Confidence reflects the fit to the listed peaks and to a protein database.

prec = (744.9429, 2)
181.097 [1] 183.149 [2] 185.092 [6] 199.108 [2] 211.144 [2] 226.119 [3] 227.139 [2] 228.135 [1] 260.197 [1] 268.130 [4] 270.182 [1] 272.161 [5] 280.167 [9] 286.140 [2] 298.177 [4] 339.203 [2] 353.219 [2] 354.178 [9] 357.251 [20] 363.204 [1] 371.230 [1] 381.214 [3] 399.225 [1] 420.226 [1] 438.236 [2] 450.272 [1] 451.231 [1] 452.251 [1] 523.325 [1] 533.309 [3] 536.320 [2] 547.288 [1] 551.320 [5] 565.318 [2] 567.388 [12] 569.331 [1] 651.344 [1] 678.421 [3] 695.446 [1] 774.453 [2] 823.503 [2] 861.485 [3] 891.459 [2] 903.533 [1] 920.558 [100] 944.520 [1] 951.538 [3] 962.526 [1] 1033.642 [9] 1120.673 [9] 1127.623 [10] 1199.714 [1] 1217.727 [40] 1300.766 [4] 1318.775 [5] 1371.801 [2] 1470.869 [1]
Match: VATPSIPQQPIPLK
Certainty: 99%
Modifications: none | Molecular formula: C69H117N17O19 | Mass error: +0.1 ppm | Intensity explained: 85% | Cleavages seen: 10 of 13 | Residues the ladder does not order: V1-A2, P10-I11, L13-K14
Assignments: 260.20 y2, 357.25 y3, 567.39 y5, 695.45 y6, 823.50 y7, 920.56 y8, 1033.64 y9, 1120.67 y10, 1217.73 y11, 1318.78 y12, 272.16 b3, 569.33 b6, 678.42 y6-NH3, 903.53 y8-NH3, 1199.71 y11-H2O, 1300.77 y12-H2O, 1371.80 y13-H2O, 438.24 b5-H2O, 551.32 b6-H2O, 181.10 internal TP-H2O, 183.15 internal IP-CO, 185.09 internal PS, 199.11 internal TP, 211.14 internal IP, 226.12 internal PQ, 268.13 internal TPS-H2O, 280.17 internal PSI-H2O, 286.14 internal TPS, 298.18 internal PSI, 339.20 internal IPQ, 354.18 internal PQQ, 399.23 internal TPSI, 451.23 internal PQQP, 651.34 internal PSIPQQ

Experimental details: Source organism: Saccharomyces cerevisiae. Sample conditions: material: affinity pull-down eluate. The protein sample was treated with trypsin for digestion. MS/MS acquired on Orbitrap Fusion Lumos. Multiply charged fragments may be listed at their singly charged m/z, since the data were charge-deconvoluted.